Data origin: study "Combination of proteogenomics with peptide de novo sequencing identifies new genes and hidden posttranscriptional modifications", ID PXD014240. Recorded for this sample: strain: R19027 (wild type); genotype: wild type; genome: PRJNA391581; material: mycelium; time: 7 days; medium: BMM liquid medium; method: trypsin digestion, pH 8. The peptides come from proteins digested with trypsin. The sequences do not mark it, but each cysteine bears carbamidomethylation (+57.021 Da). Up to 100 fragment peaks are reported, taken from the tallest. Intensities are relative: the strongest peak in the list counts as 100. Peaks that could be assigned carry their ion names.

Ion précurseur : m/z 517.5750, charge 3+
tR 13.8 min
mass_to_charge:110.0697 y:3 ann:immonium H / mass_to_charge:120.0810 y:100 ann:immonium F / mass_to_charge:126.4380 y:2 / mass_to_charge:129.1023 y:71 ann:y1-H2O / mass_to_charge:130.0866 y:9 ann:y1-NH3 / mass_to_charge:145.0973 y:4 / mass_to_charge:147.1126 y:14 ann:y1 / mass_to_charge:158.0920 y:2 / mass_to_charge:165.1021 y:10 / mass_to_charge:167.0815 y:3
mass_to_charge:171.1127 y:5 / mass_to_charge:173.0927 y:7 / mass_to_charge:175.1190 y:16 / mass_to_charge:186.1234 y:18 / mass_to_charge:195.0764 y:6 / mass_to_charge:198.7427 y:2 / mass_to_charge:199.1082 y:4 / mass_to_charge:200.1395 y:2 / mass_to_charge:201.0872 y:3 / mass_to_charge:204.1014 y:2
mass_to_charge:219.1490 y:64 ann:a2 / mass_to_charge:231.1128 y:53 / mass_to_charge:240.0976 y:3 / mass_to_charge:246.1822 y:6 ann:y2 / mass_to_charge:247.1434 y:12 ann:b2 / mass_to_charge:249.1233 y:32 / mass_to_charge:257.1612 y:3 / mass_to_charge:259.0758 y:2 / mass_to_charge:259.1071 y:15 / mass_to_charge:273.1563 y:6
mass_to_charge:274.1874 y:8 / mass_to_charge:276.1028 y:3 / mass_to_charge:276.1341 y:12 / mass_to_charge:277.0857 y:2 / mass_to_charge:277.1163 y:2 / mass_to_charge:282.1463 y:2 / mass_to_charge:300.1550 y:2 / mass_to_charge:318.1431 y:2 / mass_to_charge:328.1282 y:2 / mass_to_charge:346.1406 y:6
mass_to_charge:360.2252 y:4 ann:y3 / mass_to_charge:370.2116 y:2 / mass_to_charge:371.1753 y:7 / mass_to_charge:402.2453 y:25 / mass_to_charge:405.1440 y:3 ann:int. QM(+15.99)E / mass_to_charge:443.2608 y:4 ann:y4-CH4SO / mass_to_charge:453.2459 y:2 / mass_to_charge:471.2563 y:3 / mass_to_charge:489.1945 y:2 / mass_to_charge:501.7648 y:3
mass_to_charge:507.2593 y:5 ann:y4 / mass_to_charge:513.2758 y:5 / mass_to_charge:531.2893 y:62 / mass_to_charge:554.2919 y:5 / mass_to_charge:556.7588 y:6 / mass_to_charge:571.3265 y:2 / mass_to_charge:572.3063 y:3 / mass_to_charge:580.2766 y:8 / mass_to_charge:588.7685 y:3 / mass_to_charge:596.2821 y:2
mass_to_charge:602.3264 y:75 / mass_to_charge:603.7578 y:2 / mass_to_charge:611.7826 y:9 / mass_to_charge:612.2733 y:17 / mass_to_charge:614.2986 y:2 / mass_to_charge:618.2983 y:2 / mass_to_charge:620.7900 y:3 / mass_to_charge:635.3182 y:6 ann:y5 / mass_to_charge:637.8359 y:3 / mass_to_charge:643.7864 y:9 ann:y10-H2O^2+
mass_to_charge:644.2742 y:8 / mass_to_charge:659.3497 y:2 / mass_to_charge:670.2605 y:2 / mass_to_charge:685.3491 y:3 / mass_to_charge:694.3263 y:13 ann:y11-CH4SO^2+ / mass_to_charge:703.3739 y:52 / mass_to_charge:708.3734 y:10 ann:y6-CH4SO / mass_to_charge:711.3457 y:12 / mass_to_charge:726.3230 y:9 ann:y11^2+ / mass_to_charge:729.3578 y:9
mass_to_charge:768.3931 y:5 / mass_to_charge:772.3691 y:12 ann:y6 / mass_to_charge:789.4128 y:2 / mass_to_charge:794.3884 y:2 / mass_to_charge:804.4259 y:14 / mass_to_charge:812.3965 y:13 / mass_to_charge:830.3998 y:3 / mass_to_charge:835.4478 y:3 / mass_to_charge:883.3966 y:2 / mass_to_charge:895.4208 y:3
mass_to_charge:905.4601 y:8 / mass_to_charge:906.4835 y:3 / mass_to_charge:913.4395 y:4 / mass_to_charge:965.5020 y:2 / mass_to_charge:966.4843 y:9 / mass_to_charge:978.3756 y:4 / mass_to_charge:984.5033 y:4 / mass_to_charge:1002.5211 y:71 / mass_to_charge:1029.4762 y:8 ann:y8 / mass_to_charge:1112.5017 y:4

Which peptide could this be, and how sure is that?
VFQM(+15.99)EQHQM(+15.99)NVK, probability 99%
Likely co-fragmented peptide: EFSGKPTTTAEQVR (3+), giving 175.12 y1 | 274.19 y2 | 277.12 b2 | 402.25 y3 | 531.29 y4 | 602.33 y5 | 703.37 y6 | 804.43 y7 | 1002.52 y9